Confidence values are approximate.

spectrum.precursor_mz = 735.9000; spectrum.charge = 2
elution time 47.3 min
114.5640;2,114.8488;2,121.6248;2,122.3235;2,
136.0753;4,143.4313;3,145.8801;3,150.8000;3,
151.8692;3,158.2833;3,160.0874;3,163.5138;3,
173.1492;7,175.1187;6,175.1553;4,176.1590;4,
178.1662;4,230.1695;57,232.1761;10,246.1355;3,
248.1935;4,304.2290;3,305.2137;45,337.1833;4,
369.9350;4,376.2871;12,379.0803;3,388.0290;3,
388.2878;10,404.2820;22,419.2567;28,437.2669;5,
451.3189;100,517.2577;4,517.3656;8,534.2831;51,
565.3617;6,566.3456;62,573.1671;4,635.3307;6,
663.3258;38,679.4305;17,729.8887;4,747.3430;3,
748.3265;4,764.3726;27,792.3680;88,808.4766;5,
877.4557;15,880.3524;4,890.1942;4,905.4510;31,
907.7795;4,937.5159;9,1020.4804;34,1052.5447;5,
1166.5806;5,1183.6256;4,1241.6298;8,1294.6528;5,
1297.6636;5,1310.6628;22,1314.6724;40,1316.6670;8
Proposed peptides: {"(tmtpro)-NDEELN(deam)K(tmtpro)": "99%"}
Calculated monoisotopic mass: 1469.7859 Da | Intensity explained: 63% | Bonds covered: 6 of 6 | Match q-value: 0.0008 | Stretches of unproven order: none
Annotation:
  451.3189 y1
  566.3456 y2
  679.4305 y3
  808.4766 y4
  937.5159 y5
  1052.5447 y6
  419.2567 b1
  534.2831 b2
  663.3258 b3
  792.3680 b4
  905.4510 b5
  1020.4804 b6
  517.2577 b2-NH3
  635.3307 a3
  764.3726 a4
  877.4557 a5
  305.2137 tag ion

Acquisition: Taxonomy: Mus musculus. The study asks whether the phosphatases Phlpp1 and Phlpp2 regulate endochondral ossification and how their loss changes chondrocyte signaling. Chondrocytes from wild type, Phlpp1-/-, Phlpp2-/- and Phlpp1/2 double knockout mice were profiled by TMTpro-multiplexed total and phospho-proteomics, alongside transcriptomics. Experimental condition: material: chondrocytes; extract: total protein (unenriched); fraction: 10. Protein digestion was performed with trypsin. Analysis was carried out on Orbitrap Fusion Lumos.